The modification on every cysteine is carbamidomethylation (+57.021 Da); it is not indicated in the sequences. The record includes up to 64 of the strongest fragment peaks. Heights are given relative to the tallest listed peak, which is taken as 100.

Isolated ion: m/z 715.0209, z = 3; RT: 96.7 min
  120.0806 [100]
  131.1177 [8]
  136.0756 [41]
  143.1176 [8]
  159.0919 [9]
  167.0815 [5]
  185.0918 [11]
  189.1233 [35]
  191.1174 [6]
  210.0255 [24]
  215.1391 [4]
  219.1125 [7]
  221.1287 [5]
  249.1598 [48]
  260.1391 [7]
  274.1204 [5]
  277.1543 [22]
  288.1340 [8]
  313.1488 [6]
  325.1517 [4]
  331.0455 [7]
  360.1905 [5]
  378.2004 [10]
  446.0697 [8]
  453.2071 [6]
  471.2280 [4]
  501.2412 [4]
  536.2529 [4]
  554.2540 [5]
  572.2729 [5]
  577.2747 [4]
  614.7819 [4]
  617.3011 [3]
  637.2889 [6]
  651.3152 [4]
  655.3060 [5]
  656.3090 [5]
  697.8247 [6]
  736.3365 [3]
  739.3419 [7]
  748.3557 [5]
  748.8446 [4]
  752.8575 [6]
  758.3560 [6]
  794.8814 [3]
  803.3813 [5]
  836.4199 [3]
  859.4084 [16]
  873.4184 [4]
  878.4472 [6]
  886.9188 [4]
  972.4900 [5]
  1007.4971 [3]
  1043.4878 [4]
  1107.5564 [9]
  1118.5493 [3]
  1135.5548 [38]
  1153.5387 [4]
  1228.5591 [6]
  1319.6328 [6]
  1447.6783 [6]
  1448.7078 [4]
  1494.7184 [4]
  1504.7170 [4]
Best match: YLTWASRQEPSQGTTTFAV [very high]
PTMs: none; Explained intensity: 67%; Bond coverage: 9 of 18; Protein: Immunoglobulin heavy constant alpha 1 (IGHA1, P01876); Observed mass: 2142.041 Da; Peptide ends: one end was not made by the enzyme; Stretches of unproven order: Y1-L2, W4-R7, Q8-E9, P10-S11, T15-F17, A18-V19
Peaks accounted for: imm(F) (120.0806) | imm(Y) (136.0756) | imm(W) (159.0919) | int(PS-18) (167.0815) | int(PS) (185.0918) | y2 (189.1233) | int(FA-28) (191.1174) | int(LT) (215.1391) | int(FA) (219.1125) | a2 (249.1598) | int(TW-28) (260.1391) | b2 (277.1543) | int(TW) (288.1340) | int(PSQ) (313.1488) | b3-18 (360.1905) | b3 (378.2004) | int(SRQE) (501.2412) | b5-18 (617.3011) | b11-18^2+ (651.3152) | b13^2+ (752.8575) | b14-17^2+ (794.8814) | b14^2+ (803.3813) | b7 (878.4472) | a9 (1107.5564) | b9 (1135.5548) | b11 (1319.6328) | b12 (1447.6783) | b13 (1504.7170)

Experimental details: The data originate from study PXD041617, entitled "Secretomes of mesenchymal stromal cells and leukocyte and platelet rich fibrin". The sample was sourced from Homo sapiens. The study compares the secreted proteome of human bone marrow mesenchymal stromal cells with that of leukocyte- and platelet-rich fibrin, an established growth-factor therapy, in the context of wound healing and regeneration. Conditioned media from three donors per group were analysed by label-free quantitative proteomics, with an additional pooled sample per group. Sample details: material: L-PRF conditioned medium; extract: conditioned medium, 3 kDa ultrafiltration. Proteolytic enzyme: trypsin. Run on LTQ Orbitrap Elite, fragmented with HCD.